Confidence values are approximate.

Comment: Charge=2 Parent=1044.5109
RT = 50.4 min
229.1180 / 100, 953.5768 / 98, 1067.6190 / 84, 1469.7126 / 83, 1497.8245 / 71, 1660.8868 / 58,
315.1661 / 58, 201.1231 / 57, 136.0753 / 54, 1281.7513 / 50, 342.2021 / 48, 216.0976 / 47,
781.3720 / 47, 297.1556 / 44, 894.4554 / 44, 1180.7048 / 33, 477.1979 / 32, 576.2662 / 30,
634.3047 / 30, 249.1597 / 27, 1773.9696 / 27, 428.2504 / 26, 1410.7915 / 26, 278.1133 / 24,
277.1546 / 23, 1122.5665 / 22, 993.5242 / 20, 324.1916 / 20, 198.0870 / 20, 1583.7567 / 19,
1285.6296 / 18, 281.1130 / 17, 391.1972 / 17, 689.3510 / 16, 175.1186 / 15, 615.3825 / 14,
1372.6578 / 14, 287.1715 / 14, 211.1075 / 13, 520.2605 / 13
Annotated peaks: {"520.2605": "y_4", "634.3047": "y_5 +N", "781.3720": "y_6 +F", "894.4554": "y_7 +L", "993.5242": "y_8 +V", "1122.5665": "y_9 +E", "1285.6296": "y_10 +Y", "1372.6578": "y_11 +S", "1469.7126": "y_12 +P", "1583.7567": "y_13 +N", "229.1180": "b_2 +EV", "342.2021": "b_3 +L", "211.1075": "b_2-H2O", "324.1916": "b_3-H2O", "201.1231": "a_2", "249.1597": "internal LY-CO", "277.1546": "internal LY", "278.1133": "internal YN", "391.1972": "internal LYN", "477.1979": "internal PSYE", "576.2662": "internal PSYEV", "689.3510": "internal PSYEVL", "136.0753": "Imm-Y"}
First choice: EVLYNPSYEVLFNEE[Methyl]TK
Reliability: tentative, 45%
Alternative assignments: EVLYNPSYEVLFNE[Methyl]ETK, tentative, 45%
Too few site-determining ions to place the modification firmly.
Source protein: Phosphoenolpyruvate carboxykinase (ATP) (pckA, A0A2D3L7E1) | Observed mass: 2087.007 Da

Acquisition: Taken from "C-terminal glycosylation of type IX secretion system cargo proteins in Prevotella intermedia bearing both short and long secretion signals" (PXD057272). Derived from Prevotella intermedia ATCC 25611 = DSM 20706. Experimental condition: strain: ATCC 25611; medium: brain-heart infusion and tryptic soy broth with hemin, vitamin K and cysteine; time: 24 h growth. The proteins underwent trypsin digestion. Source instrument: Orbitrap Fusion Lumos.